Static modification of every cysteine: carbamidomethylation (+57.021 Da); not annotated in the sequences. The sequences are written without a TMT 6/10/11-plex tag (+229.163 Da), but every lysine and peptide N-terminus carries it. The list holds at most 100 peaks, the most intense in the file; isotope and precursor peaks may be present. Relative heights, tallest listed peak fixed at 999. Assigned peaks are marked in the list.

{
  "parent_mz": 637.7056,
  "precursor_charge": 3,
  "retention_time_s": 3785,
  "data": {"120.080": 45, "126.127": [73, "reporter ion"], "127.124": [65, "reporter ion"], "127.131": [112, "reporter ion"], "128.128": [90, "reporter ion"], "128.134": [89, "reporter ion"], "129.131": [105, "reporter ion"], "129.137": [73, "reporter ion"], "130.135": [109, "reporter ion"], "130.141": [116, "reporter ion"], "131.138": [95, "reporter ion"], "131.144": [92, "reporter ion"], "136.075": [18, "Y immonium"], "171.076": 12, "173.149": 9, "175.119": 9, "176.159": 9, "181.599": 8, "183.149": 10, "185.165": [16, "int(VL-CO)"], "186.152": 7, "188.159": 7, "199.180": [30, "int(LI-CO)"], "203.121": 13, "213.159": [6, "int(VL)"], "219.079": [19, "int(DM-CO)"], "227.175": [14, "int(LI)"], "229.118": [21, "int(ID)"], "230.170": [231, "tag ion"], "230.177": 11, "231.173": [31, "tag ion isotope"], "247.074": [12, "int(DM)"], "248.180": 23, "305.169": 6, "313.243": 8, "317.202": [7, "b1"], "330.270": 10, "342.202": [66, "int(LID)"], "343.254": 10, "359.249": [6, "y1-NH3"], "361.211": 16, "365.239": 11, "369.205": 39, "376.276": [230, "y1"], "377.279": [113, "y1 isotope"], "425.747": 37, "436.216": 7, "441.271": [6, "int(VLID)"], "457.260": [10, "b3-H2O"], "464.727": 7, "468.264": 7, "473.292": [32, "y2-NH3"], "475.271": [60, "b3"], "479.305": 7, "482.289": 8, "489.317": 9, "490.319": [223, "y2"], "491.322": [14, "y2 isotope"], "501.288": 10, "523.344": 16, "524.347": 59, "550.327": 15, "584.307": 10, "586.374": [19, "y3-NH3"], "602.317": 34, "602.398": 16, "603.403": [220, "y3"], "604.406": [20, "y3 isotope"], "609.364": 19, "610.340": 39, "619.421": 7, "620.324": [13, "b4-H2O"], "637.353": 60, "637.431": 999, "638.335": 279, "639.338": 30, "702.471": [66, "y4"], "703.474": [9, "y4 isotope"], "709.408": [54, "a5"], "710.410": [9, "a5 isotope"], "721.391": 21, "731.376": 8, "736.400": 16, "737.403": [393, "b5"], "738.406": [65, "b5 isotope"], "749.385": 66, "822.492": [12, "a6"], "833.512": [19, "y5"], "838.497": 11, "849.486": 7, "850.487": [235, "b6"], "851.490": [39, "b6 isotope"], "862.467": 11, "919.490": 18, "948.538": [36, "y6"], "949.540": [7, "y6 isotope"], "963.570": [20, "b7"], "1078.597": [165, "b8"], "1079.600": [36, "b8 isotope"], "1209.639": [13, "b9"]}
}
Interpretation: SGTYVLIDMVLNK
Match probability: 0.99
PTMs: only the fixed ones
Formula: C81[13C]8H149N17[15N]2O24S
Monoisotopic mass: 1910.0953 Da
Organism: Rattus norvegicus
Observed mass: 1910.095 Da

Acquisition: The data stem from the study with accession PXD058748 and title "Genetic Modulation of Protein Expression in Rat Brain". Organism(s): Rattus norvegicus. Experimental condition: material: whole brain. Protease used: trypsin. Spectra were acquired by HCD fragmentation; the instrument was Orbitrap Fusion.